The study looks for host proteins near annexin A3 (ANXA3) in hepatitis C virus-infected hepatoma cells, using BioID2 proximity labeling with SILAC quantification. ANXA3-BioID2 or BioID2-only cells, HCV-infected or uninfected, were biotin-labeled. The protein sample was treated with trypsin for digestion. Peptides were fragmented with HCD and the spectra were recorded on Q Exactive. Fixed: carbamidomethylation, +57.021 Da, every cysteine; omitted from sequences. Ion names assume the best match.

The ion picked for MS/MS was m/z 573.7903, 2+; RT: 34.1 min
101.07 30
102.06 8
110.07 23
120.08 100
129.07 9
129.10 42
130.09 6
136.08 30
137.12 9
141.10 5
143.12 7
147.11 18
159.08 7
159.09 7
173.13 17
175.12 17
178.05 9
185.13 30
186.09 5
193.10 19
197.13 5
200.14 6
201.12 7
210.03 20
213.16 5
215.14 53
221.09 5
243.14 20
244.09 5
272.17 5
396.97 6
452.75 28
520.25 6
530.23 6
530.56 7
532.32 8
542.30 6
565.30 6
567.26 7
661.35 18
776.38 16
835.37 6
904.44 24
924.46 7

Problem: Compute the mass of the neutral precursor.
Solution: 1145.566 Da, where the mass equals 2 times (m/z − 1.00728).

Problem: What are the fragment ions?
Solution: 185.13 is y1 +R(+10), 532.32 is y4 +YAL, 661.35 is y5 +E, 776.38 is y6 +D, 904.44 is y7 +Q, 243.14 is b2 +LE, 215.14 is a2, 101.07 is imm Q, 102.06 is imm E, 136.08 is imm Y

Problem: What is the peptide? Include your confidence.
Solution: LEQDEYALR(+10), 99%

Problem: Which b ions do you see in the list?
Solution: b2.

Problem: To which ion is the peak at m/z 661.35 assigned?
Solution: m/z 661.35 is identified as y5, representing the last 5 residues (EYALR), charge 1+.